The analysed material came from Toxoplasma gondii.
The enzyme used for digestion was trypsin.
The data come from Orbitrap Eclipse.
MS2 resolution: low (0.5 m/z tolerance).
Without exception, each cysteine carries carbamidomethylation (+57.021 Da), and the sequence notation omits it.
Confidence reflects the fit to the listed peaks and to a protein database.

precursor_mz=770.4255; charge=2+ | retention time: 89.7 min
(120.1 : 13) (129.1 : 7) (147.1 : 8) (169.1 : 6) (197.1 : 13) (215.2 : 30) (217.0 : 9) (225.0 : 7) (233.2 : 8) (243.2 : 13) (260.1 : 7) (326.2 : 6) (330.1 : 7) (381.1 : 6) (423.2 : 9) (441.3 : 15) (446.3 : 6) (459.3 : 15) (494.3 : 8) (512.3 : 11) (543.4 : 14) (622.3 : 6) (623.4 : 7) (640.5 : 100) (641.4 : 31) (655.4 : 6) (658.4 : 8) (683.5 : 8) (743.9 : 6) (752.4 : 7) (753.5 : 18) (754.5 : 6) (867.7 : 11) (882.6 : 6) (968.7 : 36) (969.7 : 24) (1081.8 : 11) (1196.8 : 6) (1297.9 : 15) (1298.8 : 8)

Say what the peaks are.
y1 at 147.1, y2 at 260.1, y3 at 446.3, y4 at 543.4, y5 at 640.5, y6 at 753.5, y7 at 867.7, y8 at 968.7, y9 at 1081.8, y10 at 1196.8, y11 at 1297.9, b2 at 243.2, b4 at 459.3, y1-H2O at 129.1, y5-NH3 at 623.4, b3-H2O at 326.2, b4-H2O at 441.3, b6-H2O at 655.4, b8-H2O at 882.6, a2 at 215.2, y5 iso1 at 641.4, y6 iso1 at 754.5, y8 iso1 at 969.7, y11 iso1 at 1298.8

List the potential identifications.
EITDITNLPPWLK (99%)

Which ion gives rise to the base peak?
The peak at m/z 640.5 is assigned to y5, which represents the last 5 residues (PPWLK), charge 1+.

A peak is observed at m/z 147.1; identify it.
At m/z 147.1: y1, corresponding to the last residue (K), charge 1+.